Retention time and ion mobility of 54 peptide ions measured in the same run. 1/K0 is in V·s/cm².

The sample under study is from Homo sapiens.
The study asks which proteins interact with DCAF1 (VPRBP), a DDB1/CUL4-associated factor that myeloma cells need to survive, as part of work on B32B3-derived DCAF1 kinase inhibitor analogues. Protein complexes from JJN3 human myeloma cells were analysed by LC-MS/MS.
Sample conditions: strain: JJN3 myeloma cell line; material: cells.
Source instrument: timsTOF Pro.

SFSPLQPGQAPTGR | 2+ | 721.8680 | 59.5 min | 0.960
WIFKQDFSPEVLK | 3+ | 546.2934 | 90.2 min | 0.843
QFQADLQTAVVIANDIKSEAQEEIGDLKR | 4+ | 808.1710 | 112.2 min | 1.029
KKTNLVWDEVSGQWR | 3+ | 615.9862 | 71.0 min | 0.827
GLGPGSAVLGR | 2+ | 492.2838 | 55.6 min | 0.831
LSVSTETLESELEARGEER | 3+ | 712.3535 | 82.1 min | 0.926
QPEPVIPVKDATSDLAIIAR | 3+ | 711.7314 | 92.4 min | 0.879
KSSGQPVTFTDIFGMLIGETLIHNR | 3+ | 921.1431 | 114.2 min | 1.108
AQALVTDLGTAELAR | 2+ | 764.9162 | 80.3 min | 1.024
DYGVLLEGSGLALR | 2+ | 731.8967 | 97.3 min | 0.993
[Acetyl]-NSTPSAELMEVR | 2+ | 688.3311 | 70.1 min | 0.955
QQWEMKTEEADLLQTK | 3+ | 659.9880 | 75.2 min | 0.871
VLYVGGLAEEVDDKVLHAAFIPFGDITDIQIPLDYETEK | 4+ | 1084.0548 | 117.6 min | 1.101
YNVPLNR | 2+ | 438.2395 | 44.8 min | 0.772
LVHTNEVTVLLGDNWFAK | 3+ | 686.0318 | 99.0 min | 0.888
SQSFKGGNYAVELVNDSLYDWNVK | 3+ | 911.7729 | 102.1 min | 0.999
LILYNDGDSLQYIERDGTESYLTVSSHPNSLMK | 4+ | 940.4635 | 98.3 min | 1.093
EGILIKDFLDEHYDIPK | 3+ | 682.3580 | 95.8 min | 0.924
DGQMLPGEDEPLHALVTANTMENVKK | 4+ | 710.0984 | 89.0 min | 0.937
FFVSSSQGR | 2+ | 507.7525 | 43.6 min | 0.817
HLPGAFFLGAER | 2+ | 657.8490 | 76.7 min | 0.909
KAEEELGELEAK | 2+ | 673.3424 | 45.0 min | 0.949
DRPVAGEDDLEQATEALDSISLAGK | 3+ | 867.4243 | 101.9 min | 0.968
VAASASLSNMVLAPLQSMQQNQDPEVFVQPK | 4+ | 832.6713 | 108.8 min | 1.024
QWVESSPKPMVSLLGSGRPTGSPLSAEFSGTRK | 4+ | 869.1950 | 88.0 min | 1.051
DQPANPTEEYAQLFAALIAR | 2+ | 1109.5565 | 116.3 min | 1.225
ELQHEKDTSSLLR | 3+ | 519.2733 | 39.2 min | 0.785
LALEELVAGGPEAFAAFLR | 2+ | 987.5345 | 116.9 min | 1.171
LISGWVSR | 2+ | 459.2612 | 58.3 min | 0.785
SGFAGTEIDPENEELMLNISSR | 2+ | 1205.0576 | 98.4 min | 1.269
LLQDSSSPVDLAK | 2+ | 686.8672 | 64.3 min | 0.962
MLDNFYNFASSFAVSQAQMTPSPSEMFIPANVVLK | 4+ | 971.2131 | 116.8 min | 1.092
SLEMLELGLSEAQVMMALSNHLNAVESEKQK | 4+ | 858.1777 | 113.5 min | 1.056
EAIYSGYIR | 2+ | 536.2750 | 61.2 min | 0.857
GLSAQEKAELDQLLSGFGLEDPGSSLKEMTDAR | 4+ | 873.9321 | 109.4 min | 1.081
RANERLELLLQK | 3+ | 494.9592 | 53.7 min | 0.762
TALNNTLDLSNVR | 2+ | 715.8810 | 71.3 min | 0.977
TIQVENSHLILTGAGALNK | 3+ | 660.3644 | 75.7 min | 0.927
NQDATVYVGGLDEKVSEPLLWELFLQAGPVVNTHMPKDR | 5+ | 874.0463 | 110.8 min | 1.008
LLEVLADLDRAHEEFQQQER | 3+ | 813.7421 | 94.2 min | 0.975
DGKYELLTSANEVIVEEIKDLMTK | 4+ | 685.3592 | 115.2 min | 0.923
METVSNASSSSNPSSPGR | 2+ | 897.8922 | 38.1 min | 1.047
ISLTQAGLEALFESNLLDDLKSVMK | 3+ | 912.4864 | 118.6 min | 1.022
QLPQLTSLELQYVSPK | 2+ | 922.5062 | 97.6 min | 1.148
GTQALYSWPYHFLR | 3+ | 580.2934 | 94.0 min | 0.856
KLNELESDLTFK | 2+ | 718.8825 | 70.5 min | 0.964
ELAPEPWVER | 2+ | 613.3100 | 69.8 min | 0.881
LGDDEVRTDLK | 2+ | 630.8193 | 44.6 min | 0.930
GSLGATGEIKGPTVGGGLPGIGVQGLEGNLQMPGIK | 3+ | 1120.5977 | 101.3 min | 1.078
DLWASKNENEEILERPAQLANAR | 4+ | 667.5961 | 82.7 min | 0.896
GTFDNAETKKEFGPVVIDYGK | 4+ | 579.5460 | 73.9 min | 0.831
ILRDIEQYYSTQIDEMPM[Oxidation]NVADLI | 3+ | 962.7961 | 111.2 min | 0.990
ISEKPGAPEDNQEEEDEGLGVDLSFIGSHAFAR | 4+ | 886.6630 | 96.3 min | 1.048
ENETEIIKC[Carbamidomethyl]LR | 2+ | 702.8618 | 118.3 min | 1.009